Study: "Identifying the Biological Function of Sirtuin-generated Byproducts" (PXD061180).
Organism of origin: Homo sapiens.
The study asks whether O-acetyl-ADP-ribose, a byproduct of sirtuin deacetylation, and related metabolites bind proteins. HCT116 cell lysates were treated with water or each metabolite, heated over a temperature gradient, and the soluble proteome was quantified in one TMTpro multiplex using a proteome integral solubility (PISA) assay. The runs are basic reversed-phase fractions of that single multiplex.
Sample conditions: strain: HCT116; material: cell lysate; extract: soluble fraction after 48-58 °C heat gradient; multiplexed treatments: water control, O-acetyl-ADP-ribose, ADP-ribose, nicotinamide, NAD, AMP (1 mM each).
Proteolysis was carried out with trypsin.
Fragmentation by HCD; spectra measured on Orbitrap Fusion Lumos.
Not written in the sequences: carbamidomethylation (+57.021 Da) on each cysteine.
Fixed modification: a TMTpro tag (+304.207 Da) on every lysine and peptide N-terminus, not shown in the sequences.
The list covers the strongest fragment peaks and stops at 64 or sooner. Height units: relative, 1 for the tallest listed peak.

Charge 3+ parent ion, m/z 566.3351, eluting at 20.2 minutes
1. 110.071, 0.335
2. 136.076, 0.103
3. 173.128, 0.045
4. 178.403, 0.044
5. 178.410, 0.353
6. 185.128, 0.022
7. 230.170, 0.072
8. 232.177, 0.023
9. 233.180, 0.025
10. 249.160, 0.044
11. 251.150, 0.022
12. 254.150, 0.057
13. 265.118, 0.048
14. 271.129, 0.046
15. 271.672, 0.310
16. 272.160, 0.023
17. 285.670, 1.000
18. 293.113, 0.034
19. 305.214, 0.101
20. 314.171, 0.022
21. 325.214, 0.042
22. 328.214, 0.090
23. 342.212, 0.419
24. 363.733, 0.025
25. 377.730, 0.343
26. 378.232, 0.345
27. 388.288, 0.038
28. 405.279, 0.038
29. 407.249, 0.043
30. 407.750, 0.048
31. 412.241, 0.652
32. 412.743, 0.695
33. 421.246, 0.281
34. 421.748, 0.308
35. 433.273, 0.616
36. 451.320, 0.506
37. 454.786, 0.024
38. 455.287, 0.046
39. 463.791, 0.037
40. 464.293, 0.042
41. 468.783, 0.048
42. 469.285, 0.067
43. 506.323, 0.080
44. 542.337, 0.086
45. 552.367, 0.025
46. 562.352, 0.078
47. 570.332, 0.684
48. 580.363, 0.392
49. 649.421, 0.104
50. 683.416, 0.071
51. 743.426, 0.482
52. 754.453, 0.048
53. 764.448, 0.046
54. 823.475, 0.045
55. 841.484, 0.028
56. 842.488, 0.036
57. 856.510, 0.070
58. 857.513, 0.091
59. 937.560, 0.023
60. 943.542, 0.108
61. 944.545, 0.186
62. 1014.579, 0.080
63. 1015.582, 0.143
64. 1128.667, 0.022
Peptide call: QHLASIYEK
Assignment confidence: 0.99
Chemical formula: C65[13C]14H127N15[15N]4O21; Calculated monoisotopic mass: 1695.9805 Da; Taxon: Homo sapiens; Observed mass: 1695.983 Da; Order not shown by the fragments: none
Labelled peaks: {"110.07": "imm. H", "136.08": "imm. Y", "185.13": "int LA", "251.15": "int HL", "254.15": "int LAS-H2O", "265.12": "int YE-CO", "272.16": "int LAS", "285.67": "b2^2+", "293.11": "int YE", "305.21": "intact tag", "342.21": "b3^2+", "377.73": "b4^2+", "405.28": "a1", "412.24": "b5-H2O^2+", "412.74": "b5-H2O^2+ 13C", "421.25": "b5^2+", "433.27": "b1", "451.32": "y1", "468.78": "b6-H2O^2+", "542.34": "a2", "562.35": "y2-H2O", "570.33": "b2", "580.36": "y2", "683.42": "b3", "743.43": "y3", "754.45": "b4", "823.48": "b5-H2O", "841.48": "b5", "856.51": "y4", "943.54": "y5", "1014.58": "y6"}